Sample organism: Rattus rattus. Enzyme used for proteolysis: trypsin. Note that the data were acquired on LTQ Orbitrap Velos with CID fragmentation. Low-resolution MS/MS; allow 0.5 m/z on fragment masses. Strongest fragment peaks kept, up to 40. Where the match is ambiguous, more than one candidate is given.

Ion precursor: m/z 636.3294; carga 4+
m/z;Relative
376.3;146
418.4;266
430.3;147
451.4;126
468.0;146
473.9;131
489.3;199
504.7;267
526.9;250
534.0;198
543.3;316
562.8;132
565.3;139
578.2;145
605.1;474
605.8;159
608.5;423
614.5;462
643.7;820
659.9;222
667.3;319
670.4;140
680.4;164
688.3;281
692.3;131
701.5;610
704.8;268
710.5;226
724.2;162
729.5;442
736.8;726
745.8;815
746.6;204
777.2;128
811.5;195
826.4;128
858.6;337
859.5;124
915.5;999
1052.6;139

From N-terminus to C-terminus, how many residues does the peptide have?
A total of 20 residues.

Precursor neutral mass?
In daltons, 2541.288, from (m/z − 1.00728) × 4.

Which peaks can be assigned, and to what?
430.3 (y4+), 543.3 (y5+), 614.5 (y6+), 729.5 (y7+), 858.6 (y8+), 915.5 (y9+), 1052.6 (y10+), 526.9 (y10++), 418.4 (b1+), 565.3 (b2+), 680.4 (b3+), 659.9 (b8++), 710.5 (b9++), 745.8 (b10++), 643.7 (b14+++), 859.5 (y8+ isotope)

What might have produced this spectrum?
1. (itraq8)-LFDRGDFYTAHGEDALLAAR - 99%

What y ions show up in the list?
y4, y5, y6, y7, y8, y9 and y10.

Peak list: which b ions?
b1, b2, b3, b8, b9, b10 and b14.

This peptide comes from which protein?
DNA mismatch repair protein Msh2 (Msh2, P54275, Rattus norvegicus), residues 36 to 55.

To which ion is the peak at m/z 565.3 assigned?
Peak at m/z 565.3, assigned b2+: the first 2 residues (LF), charge 1+.